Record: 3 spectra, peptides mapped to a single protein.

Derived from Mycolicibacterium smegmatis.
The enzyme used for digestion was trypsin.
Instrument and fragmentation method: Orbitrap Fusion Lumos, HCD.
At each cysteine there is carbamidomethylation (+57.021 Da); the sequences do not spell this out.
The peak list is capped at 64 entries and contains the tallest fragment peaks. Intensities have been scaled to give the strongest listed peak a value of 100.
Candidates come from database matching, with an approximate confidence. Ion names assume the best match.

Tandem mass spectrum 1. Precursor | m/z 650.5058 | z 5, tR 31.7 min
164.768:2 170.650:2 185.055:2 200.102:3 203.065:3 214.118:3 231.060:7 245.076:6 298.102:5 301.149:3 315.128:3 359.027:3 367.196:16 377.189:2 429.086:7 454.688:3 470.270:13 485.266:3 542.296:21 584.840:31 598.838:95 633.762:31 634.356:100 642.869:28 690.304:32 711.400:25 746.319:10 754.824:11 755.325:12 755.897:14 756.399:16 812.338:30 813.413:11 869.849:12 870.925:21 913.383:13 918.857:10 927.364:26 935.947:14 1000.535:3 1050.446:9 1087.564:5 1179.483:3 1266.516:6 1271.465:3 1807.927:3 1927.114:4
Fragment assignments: y(3) +GYK at 367.196, y(7) at 812.338, y(8) +T at 913.383, y(9) +H at 1050.446, y(10) +E at 1179.483, y(11) +S at 1266.516, y(11)(2+) at 633.762, y(12)(2+) +L at 690.304, y(13)(2+) +E at 754.824, y(15)(2+) +DD at 869.849, y(16)(2+) +D at 927.364, b(8)(2+) at 470.270, b(10)(2+) +SG at 542.296, b(11)(2+) +L at 598.838, b(12)(2+) +A at 634.356, b(14)(2+) +QD at 755.897, b(15)(2+) +D at 813.413, b(16)(2+) +D at 870.925, y(16)-NH3(2+) at 918.857, internal-DS-H2O at 185.055, internal-AQ at 200.102, internal-DS at 203.065, internal-DD at 231.060, internal-DE at 245.076, internal-AQD at 315.128, y(13)(2+)+i at 755.325, b(14)(2+)+i at 756.399
ID: LAVRDRIDSGLAQDDDELSEHTNDTDGYK (confidence 99%)

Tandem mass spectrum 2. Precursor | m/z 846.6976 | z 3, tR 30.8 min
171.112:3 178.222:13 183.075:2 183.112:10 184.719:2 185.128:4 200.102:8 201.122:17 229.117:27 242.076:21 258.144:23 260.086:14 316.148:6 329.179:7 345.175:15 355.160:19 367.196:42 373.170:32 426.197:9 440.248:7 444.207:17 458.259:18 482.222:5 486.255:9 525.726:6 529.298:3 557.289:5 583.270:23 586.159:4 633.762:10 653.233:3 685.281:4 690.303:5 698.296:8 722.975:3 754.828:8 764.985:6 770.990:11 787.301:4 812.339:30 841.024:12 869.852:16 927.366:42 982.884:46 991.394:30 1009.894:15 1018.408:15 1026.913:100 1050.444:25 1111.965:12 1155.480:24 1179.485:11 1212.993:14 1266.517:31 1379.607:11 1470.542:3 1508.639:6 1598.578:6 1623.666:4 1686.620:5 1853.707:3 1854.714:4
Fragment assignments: y(3) +GYK at 367.196, y(4) +D at 482.222, y(5) +T at 583.270, y(6) +D at 698.296, y(7) +N at 812.339, y(9) +HT at 1050.444, y(9)(2+) at 525.726, y(10) +E at 1179.485, y(11) +S at 1266.517, y(11)(2+) at 633.762, y(12) +L at 1379.607, y(12)(2+) at 690.303, y(13) +E at 1508.639, y(13)(2+) at 754.828, y(14) +D at 1623.666, y(15)(2+) +D at 869.852, y(16) +D at 1853.707, y(16)(2+) at 927.366, y(17)(2+) +Q at 991.394, y(18)(2+) +A at 1026.913, y(20)(2+) +GL at 1111.965, y(21)(2+) +S at 1155.480, y(22)(2+) +D at 1212.993, b(2) +ID at 229.117, b(3) +S at 316.148, b(4) +G at 373.170, b(5) +L at 486.255, b(6) +A at 557.289, y(17)-NH3(2+) at 982.884, y(18)-NH3(2+) at 1018.408, b(4)-H2O at 355.160, a(2) at 201.122, a(4) at 345.175, a(5) at 458.259, a(6) at 529.298, parent-NH3(3+) at 841.024, internal-GL at 171.112, internal-LA at 185.128, internal-AQ at 200.102, internal-DSG-H2O at 242.076, internal-SGL at 258.144, internal-DSG at 260.086, internal-SGLA at 329.179, y(16)+i at 1854.714
ID: IDSGLAQDDDELSEHTNDTDGYK (confidence 99%)

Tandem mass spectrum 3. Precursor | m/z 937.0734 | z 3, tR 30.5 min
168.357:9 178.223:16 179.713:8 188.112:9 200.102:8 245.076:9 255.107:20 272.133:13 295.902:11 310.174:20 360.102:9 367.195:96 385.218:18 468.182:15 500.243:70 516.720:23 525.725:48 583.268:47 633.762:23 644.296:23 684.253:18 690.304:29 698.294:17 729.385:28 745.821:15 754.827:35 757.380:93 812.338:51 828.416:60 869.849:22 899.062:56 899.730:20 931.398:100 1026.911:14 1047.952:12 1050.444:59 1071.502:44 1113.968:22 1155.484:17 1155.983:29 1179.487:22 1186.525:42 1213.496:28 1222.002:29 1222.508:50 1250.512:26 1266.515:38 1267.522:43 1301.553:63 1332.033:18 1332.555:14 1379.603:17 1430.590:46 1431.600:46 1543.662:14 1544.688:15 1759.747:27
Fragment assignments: y(2) +YK at 310.174, y(3) +G at 367.195, y(5) +TD at 583.268, y(6) +D at 698.294, y(7) +N at 812.338, y(9) +HT at 1050.444, y(9)(2+) at 525.725, y(10) +E at 1179.487, y(11) +S at 1266.515, y(11)(2+) at 633.762, y(12) +L at 1379.603, y(12)(2+) at 690.304, y(13)(2+) +E at 754.827, y(15)(2+) +DD at 869.849, y(18)(2+) +AQD at 1026.911, y(21)(2+) +SGL at 1155.484, b(2) +DR at 272.133, b(3) +I at 385.218, b(4) +D at 500.243, b(6) +SG at 644.296, b(7) +L at 757.380, b(8) +A at 828.416, b(10) +QD at 1071.502, b(11) +D at 1186.525, b(12) +D at 1301.553, b(13) +E at 1430.590, b(16) +LSE at 1759.747, b(20)(2+) at 1113.968, b(22)(2+) +TD at 1222.002, b(23)(2+) +G at 1250.512, b(24)(2+) +Y at 1332.033, y(9)-H2O(2+) at 516.720, y(13)-H2O(2+) at 745.821, b(2)-NH3 at 255.107, b(21)-NH3(2+) at 1155.983, b(22)-NH3(2+) at 1213.496, a(7) at 729.385, parent-NH3(3+) at 931.398, internal-AQ at 200.102, internal-DE at 245.076, internal-DDE at 360.102, internal-HTND at 468.182, b(22)(2+)+i at 1222.508, y(11)+i at 1267.522, b(13)+i at 1431.600
ID: DRIDSGLAQDDDELSEHTNDTDGYK (confidence 99%)

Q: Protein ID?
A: Preprotein translocase, YajC subunit (yajC, A0QWJ1).

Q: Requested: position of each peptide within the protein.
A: LAVRDRIDSGLAQDDDELSEHTNDTDGYK (77-105), DRIDSGLAQDDDELSEHTNDTDGYK (81-105), IDSGLAQDDDELSEHTNDTDGYK (83-105).

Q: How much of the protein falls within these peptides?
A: Of 107 residues, they cover 29 (27%).